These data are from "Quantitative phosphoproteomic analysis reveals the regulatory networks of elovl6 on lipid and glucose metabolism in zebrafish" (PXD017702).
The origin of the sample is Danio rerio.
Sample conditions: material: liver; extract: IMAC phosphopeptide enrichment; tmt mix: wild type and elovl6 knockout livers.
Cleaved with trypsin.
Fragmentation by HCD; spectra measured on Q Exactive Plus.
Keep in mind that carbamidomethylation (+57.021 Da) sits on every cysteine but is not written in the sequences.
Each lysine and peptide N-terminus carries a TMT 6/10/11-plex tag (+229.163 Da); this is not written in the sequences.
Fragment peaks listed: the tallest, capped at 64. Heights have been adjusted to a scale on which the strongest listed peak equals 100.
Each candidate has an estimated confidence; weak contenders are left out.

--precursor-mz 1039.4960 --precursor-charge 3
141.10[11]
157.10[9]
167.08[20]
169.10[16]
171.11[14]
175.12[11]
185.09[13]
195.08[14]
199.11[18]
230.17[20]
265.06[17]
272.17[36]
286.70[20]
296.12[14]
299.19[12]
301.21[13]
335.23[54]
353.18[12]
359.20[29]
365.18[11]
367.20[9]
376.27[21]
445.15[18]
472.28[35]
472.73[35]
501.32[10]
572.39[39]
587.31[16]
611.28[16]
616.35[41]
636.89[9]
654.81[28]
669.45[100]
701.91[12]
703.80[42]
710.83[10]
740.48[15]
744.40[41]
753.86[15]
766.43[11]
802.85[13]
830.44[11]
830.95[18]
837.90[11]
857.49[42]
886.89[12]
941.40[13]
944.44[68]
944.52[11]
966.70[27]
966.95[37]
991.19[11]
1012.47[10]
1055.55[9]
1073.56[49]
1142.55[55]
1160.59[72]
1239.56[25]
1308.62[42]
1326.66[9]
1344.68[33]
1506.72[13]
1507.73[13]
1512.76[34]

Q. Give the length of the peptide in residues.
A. It contains 27 residues.

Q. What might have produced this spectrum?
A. GTLDQLSESPSPAPTPS[Phospho]PTPMEDISPR
Chance of being right: 0.98

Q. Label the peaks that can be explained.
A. 141.10 = internal PA-CO; 157.10 = internal SP-CO; 167.08 = internal SP-H2O; 169.10 = internal PA; 171.11 = internal PT-CO; 175.12 = y1; 185.09 = internal SP; 199.11 = internal PT; 230.17 = intact tag; 265.06 = internal PS[Phospho]; 272.17 = y2; 353.18 = internal PSPA; 359.20 = y3; 367.20 = internal PAPT; 472.28 = y4; 472.73 = y8^2+; 501.32 = b3; 587.31 = y5; 616.35 = b4; 654.81 = y12-H3PO4^2+; 703.80 = y12^2+; 744.40 = b5; 753.86 = y14-H3PO4^2+; 802.85 = y14^2+; 837.90 = y16-H3PO4^2+; 857.49 = b6; 886.89 = y16^2+; 944.44 = y8; 944.52 = b7; 1055.55 = b8-H2O; 1073.56 = b8; 1142.55 = y10; 1160.59 = b9; 1308.62 = y12-H3PO4; 1326.66 = b11-H2O; 1344.68 = b11; 1506.72 = y14-H3PO4; 1507.73 = y14-H3PO4 M+1; 1512.76 = b13

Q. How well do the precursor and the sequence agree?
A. theoretical_mz=1039.4947; error=+1.2 ppm.

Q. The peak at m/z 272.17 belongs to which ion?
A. You are looking at y2 at m/z 272.17, which corresponds to the last 2 residues (PR), charge 1+.